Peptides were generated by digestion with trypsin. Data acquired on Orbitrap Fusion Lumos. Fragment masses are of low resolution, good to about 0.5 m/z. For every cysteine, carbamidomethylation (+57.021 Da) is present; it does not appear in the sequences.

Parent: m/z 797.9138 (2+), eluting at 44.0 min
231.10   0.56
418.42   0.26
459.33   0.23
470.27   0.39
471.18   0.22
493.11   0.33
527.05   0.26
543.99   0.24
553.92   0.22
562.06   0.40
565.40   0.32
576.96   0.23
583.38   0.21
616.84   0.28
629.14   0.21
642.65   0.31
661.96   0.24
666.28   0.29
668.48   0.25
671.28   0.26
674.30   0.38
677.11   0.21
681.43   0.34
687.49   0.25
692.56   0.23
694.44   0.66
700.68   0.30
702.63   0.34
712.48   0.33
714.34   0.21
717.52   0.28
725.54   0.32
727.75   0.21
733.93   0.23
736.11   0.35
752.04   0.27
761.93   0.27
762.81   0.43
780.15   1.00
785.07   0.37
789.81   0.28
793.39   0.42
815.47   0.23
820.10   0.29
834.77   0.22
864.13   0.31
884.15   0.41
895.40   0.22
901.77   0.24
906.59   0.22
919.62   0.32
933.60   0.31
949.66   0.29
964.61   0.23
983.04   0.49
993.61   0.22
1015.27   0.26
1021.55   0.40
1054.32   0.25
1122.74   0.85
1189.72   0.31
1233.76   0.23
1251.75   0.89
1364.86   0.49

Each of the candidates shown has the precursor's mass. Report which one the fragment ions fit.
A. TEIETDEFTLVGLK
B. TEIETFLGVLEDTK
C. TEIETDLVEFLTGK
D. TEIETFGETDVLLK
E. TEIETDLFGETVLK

Result: C, TEIETDLVEFLTGK. The b and y ions that match come to 7 for A, 7 for B, 12 for C, 6 for D and 9 for E.

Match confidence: confident
Interpreted peaks: b2+ 231.10; y4+ 418.42; y10++ 562.06; y5+ 565.40; b6-H2O+ 671.28; y6+ 694.44; y7+ 793.39; y8+ 906.59; y9+ 1021.55; y10+ 1122.74; y11-H2O+ 1233.76; y11+ 1251.75; y12+ 1364.86